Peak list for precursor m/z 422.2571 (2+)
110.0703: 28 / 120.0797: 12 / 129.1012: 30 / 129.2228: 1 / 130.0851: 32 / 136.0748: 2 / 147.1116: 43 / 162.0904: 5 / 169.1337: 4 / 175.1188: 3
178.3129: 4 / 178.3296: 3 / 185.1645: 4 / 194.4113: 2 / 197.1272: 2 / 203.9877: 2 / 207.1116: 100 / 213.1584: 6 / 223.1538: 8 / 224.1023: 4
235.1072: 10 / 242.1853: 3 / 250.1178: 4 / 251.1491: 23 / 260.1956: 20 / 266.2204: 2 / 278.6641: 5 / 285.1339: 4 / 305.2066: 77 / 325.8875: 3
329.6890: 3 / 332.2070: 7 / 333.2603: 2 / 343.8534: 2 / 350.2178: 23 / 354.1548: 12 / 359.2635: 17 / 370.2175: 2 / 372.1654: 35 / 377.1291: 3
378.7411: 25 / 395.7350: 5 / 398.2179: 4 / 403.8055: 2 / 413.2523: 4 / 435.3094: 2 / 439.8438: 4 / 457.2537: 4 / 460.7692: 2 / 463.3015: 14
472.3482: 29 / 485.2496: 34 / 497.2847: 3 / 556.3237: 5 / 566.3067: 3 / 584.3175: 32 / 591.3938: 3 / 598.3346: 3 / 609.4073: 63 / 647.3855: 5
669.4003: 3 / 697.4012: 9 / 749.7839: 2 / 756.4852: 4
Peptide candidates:
  SFHLVLK, probability 0.99
Modifications: none
Calculated monoisotopic mass: 842.5014 Da
Mass error: -2.1 ppm
Explained intensity: 88%
Bonds covered: 6 of 6
Peptide ends: one end was not made by the enzyme
Order taken from the database: none
Peak labels: y1+ 147.1116; y2+ 260.1956; y3+ 359.2635; y4+ 472.3482; y5+ 609.4073; y5++ 305.2066; y6++ 378.7411; b2+ 235.1072; b3+ 372.1654; b4+ 485.2496; b5+ 584.3175; b6+ 697.4012; y1-H2O+ 129.1012; y1-NH3+ 130.0851; y2-H2O+ 242.1853; b3-H2O+ 354.1548; b5-H2O+ 566.3067; a2+ 207.1116; a4+ 457.2537; a5+ 556.3237; precursor-H2O++ 413.2523; internal LV-CO 185.1645; internal LV 213.1584; internal HL-CO 223.1538; internal HL 251.1491; internal FH 285.1339; internal HLV 350.2178; internal FHL 398.2179; internal HLVL 463.3015; internal FHLV 497.2847; imm(H) 110.0703; imm(F) 120.0797

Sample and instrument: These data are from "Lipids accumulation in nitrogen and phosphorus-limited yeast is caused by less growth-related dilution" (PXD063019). Species listed for the study: Yarrowia lipolytica and Rhodotorula toruloides. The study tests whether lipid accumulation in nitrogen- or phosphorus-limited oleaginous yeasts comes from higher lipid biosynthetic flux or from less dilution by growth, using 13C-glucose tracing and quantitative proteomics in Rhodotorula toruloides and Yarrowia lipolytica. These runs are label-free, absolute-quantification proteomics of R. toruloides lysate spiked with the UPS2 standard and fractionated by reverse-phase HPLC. Conditions of this sample: strain: IFO0880; material: cells; method: label-free data-dependent acquisition, Orbitrap Fusion Lumos. The peptides come from proteins digested with trypsin. Fragmented using HCD.